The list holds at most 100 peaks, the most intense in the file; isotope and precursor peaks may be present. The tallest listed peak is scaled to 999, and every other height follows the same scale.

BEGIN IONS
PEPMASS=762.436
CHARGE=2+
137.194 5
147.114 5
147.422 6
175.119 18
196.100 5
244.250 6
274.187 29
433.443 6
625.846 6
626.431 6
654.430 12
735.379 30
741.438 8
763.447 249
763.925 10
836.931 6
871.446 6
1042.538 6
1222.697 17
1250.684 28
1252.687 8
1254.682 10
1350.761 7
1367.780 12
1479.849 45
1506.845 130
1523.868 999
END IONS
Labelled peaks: y1 (175.119), y2 (274.187), b11^2 (625.846), a6 (626.431), b6 (654.430), y9 (1042.538), a11 (1222.697), b11 (1250.684), y11 (1254.682), parent (1523.868)
ID: RLVLATPQQNEVR
Match probability: 0.90
Also possible: none close
Elemental formula: C65H114N22O20; Bonds covered: 5 of 12; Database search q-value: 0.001; Protein: Acylamino-acid-releasing enzyme (LOC113492196, A0A7E5VAP2); Position in protein: 358-370; Species: Trichoplusia ni; Observed mass: 1522.857 Da; Order not fixed by the main ion series: R1-L2, V3-L4, A5-T6, P7-E11

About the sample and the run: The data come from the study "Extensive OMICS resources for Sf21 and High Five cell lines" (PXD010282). Organisms in this study: Spodoptera frugiperda and Trichoplusia ni. Recorded for this sample: strain: High Five; material: cells; extract: tryptic peptides, high pH reversed-phase prefractionated; method: MaxQuant Andromeda peak list, HCD FTMS. Cleavage enzyme: trypsin. The peak lists were processed by MaxQuant, which moves fragments of known charge to their 1+ m/z.